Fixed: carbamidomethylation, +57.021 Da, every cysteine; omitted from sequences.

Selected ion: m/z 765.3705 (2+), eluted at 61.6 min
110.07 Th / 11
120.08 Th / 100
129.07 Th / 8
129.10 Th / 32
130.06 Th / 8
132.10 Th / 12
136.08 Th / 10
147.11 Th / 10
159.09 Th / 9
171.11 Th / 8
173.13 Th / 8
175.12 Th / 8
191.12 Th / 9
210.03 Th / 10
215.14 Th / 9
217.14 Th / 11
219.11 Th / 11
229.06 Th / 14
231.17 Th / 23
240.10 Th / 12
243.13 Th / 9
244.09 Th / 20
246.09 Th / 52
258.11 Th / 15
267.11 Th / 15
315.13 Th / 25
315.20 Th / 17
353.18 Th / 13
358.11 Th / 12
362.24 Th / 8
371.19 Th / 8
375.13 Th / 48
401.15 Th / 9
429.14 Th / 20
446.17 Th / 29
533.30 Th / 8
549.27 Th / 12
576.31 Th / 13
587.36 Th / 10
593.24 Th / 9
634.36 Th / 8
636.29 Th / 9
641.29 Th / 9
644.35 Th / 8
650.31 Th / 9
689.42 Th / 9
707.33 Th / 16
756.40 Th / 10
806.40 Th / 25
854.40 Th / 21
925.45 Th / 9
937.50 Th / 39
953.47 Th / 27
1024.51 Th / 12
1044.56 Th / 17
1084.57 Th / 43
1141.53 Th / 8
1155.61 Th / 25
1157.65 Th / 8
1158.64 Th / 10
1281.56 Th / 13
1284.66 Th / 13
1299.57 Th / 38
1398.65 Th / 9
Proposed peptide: MNEAFGDTKFSAVL
Confidence: very likely
Modifications: none
Chemical formula: C68H104N16O22S
Calculated mass: 1528.7232 Da
Mass error: +2.1 ppm
Matched intensity: 52%
Cleavages seen: 6 of 13
Species: Homo sapiens
Cleavage: one end was not made by the enzyme
Order not shown by the fragments: M1-N2, G6-A12
Fragment annotation: F immonium 120.08 | y1 132.10 | int(AV) 171.11 | int(AF-CO) 191.12 | int(AF) 219.11 | b2-NH3 229.06 | y2 231.17 | int(NE) 244.09 | b2 246.09 | int(NEA) 315.13 | b3-NH3 358.11 | b3 375.13 | b4-NH3 429.14 | b4 446.17 | b5 593.24 | b12-H2O²⁺ 641.29 | y9 937.50 | y10 1084.57 | y11 1155.61 | b12-H2O 1281.56 | b12 1299.57

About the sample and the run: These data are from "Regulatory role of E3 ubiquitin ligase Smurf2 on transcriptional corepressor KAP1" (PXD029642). Species: Homo sapiens. enzyme=trypsin. Acquired on Q Exactive with HCD.